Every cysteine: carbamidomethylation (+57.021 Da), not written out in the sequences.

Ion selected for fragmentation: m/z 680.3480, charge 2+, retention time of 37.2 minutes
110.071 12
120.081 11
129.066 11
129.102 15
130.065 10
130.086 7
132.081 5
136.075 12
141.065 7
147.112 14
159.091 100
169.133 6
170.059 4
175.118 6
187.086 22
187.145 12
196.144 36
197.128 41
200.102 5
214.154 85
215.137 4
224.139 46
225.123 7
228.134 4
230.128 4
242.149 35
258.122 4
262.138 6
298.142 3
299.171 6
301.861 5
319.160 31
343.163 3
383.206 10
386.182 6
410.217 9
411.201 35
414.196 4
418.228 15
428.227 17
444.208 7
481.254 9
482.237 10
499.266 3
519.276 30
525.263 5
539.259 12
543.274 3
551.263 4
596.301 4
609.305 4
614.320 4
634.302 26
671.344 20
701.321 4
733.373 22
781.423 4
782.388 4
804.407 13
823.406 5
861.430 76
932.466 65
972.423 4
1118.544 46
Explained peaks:
147.112	y1 +K
262.138	y2 +D
319.160	y3 +G
418.228	y4 +V
519.276	y5 +T
634.302	y6 +D
733.373	y7 +V
804.407	y8 +A
861.430	y9 +G
932.466	y10 +A
1118.544	y11 +W
242.149	b2 +QL
428.227	b3 +W
499.266	b4 +A
129.102	y1-H2O
130.086	y1-NH3
551.263	y11-NH3++
224.139	b2-H2O
225.123	b2-NH3
410.217	b3-H2O
411.201	b3-NH3
481.254	b4-H2O
482.237	b4-NH3
539.259	b5-NH3
823.406	b8-H2O
214.154	a2
671.344	p-H2O++
129.066	int(AG)
200.102	int(AGA)
228.134	int(GAV)
230.128	int(WA-CO)
258.122	int(WA)
299.171	int(AGAV)
343.163	int(GAVD)
386.182	int(WAGA)
159.091	W immonium
Sequence: QLWAGAVDTVGDK, near certain, 99%
Mods: none; Chemical formula: C60H94N16O20; Theoretical neutral mass: 1358.6830 Da; Intensity explained: 76%; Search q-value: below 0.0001; Measured neutral mass: 1358.681 Da; Order not shown by the fragments: Q1-L2

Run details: Proteolysis was carried out with trypsin. Spectra from Q Exactive, fragmentation method HCD.